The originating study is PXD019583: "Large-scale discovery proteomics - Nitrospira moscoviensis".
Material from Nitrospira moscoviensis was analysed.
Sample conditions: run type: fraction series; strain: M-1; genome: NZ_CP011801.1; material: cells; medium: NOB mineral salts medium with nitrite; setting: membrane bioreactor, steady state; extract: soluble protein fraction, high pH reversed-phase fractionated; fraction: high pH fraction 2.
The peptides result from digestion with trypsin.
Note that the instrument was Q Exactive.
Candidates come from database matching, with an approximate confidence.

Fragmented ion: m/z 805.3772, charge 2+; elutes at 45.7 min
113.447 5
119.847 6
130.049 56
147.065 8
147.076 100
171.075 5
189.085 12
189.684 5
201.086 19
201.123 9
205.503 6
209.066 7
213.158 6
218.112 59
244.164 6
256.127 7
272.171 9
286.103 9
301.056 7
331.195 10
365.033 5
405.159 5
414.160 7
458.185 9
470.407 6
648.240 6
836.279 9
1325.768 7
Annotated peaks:
130.049 y(1)-NH3
147.076 y(1)
171.075 b(2)-H2O
189.085 b(2)
201.086 y(2)-NH3
201.123 int. TV
213.158 int. VL
218.112 y(2)
286.103 b(3)-H2O
331.195 y(3)
405.159 b(4)
458.185 b(5)-H2O
648.240 b(7)
Match: TSDTAGDGTTTATVLAQ (0.90)
Modifications: none | Formula: C64H108N18O30 | Theoretical neutral mass: 1608.7479 Da | Precursor mass error: -5.0 ppm | Share of listed intensity explained: 76% | Bonds covered: 6 of 16 | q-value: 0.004 | Organism: Nitrospira moscoviensis | Neutral mass: 1608.740 Da | Peptide ends: one end was not made by the enzyme